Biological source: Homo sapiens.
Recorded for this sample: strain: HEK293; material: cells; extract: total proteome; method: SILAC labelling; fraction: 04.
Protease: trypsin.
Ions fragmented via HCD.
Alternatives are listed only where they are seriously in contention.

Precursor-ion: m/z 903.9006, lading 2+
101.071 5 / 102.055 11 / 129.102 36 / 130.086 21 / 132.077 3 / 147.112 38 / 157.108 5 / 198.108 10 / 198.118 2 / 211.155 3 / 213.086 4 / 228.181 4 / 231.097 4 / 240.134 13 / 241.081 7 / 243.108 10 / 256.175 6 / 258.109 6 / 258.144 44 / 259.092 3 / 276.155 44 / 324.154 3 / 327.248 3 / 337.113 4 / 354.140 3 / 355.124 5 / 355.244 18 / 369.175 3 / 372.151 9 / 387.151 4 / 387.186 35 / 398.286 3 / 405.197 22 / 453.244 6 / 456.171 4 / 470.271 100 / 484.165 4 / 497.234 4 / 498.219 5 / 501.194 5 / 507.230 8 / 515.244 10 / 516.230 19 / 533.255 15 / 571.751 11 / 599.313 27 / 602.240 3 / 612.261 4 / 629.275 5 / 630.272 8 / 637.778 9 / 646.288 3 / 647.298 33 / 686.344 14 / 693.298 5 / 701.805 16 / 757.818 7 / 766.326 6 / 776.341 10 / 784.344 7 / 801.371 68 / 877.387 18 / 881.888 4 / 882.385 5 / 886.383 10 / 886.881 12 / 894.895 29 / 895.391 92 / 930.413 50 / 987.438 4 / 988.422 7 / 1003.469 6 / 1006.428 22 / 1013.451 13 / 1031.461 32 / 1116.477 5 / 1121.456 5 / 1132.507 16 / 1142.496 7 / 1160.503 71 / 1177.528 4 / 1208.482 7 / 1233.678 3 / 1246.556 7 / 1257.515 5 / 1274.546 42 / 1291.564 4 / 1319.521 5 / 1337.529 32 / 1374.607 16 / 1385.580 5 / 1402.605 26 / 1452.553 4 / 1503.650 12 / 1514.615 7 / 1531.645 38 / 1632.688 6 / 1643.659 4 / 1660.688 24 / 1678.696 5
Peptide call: RVVDESDETENQEEK, 99%
Formula: C71H115N21O34 | Theoretical neutral mass: 1805.7915 Da | Precursor error: -2.7 ppm | Species: Homo sapiens | Precursor neutral mass: 1805.787 Da | Residues the ladder does not order: R1-V2
Interpreted peaks:
imm(Q): 101.071
imm(E): 102.055
y1-H2O: 129.102
y1-NH3: 130.086
y1: 147.112
int. ET-H2O: 213.086
a2: 228.181
int. ET: 231.097
int. EE-H2O: 241.081
int. NQ: 243.108
b2: 256.175
int. QE: 258.109
y2-H2O: 258.144
int. EE: 259.092
y2: 276.155
a3: 327.248
int. ENQ-H2O: 354.140
b3: 355.244
int. ENQ: 372.151
int. QEE: 387.151
y3-H2O: 387.186
y3: 405.197
b4-NH3: 453.244
b4: 470.271
int. ENQE: 501.194
b9-H2O++: 507.230
y4-H2O: 515.244
b9++: 516.230
y4: 533.255
b10-H2O++: 571.751
b5: 599.313
y5-NH3: 630.272
b11++: 637.778
y5: 647.298
b6: 686.344
b12-NH3++: 693.298
b12++: 701.805
b13-NH3++: 757.818
b13++: 766.326
y6: 776.341
b7-NH3: 784.344
b7: 801.371
y7: 877.387
precursor-H2O++: 894.895
precursor-NH3++: 895.391
b8: 930.413
y8-H2O: 988.422
a9: 1003.469
y8: 1006.428
b9-H2O: 1013.451
b9: 1031.461
y9: 1121.456
a10: 1132.507
b10-H2O: 1142.496
b10: 1160.503
y10: 1208.482
a11: 1246.556
b11-NH3: 1257.515
b11: 1274.546
y11-H2O: 1319.521
y11: 1337.529
a12: 1374.607
b12-NH3: 1385.580
b12: 1402.605
y12: 1452.553
a13: 1503.650
b13-NH3: 1514.615
b13: 1531.645
y14-H2O: 1632.688
b14-NH3: 1643.659
b14: 1660.688